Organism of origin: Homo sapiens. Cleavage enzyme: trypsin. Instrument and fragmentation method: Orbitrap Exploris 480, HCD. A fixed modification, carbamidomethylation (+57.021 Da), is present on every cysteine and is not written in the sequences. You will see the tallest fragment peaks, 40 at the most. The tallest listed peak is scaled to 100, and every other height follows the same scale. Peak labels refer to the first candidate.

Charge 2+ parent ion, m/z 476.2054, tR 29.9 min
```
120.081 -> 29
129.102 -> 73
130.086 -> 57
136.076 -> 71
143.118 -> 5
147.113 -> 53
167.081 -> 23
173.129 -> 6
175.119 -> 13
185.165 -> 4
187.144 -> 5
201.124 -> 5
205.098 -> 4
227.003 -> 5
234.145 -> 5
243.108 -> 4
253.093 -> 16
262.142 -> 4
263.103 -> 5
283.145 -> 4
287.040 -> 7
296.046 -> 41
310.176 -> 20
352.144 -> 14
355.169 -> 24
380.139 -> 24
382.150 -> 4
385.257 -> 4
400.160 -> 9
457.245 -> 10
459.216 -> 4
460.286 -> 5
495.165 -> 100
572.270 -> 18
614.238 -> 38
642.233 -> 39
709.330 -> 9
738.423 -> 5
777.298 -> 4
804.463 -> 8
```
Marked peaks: 147.113 is y1 +K | 310.176 is y2 +Y | 457.245 is y3 +F | 572.270 is y4 +D | 709.330 is y5 +H | 355.169 is y5²⁺ | 380.139 is b3 +[Gln->pyro-Glu]-QMH | 495.165 is b4 +D | 642.233 is b5 +F | 129.102 is y1-H2O | 130.086 is y1-NH3 | 352.144 is a3 | 614.238 is a5 | 253.093 is int HD | 263.103 is int DF | 400.160 is int HDF | 120.081 is Imm-F | 136.076 is Imm-Y
Candidates:
#1 [Gln->pyro-Glu]-QMHDFYK: very strong
Calculated mass: 950.3956 Da
Precursor error: +0.6 ppm
Intensity explained: 78%
Cleavages seen: 5 of 6
Protein: Polycomb group RING finger protein 6 (PCGF6, Q9BYE7)
Location: 209-215
Species: Homo sapiens
Residues whose order the peaks leave open: Q1-M2